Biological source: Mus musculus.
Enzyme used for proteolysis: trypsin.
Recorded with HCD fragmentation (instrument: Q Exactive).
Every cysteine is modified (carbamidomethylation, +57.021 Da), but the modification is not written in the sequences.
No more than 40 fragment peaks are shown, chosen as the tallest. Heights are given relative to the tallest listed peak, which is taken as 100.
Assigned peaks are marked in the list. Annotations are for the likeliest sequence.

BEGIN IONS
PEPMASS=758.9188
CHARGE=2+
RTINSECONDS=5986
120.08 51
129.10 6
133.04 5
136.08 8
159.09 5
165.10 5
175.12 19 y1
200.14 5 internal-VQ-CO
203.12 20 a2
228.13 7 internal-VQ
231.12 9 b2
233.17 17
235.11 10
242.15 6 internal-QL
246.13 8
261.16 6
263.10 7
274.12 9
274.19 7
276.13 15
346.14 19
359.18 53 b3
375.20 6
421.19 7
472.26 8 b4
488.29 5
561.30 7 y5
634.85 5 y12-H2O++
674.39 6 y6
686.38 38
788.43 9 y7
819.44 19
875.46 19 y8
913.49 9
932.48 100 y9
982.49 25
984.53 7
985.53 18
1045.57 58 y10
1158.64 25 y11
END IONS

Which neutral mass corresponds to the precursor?
The neutral mass is 1515.823 Da, from (m/z − 1.00728) × 2.

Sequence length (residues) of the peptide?
It has 14 residues.

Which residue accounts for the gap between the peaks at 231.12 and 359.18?
The interval measures 128.06 and matches glutamine (Q), residue mass 128.06.

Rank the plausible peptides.
MVQLLGSNLSLGER
Probability: 99%

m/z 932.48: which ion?
The ion at m/z 932.48 is y9, corresponding to the last 9 residues (GSNLSLGER), charge 1+.

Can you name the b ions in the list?
b2, b3 and b4.

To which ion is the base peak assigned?
The annotation at m/z 932.48 is y9, which stands for the last 9 residues (GSNLSLGER), charge 1+.

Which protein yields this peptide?
HEAT repeat-containing protein 1 (Heatr1, G3X9B1), residues 664 to 677.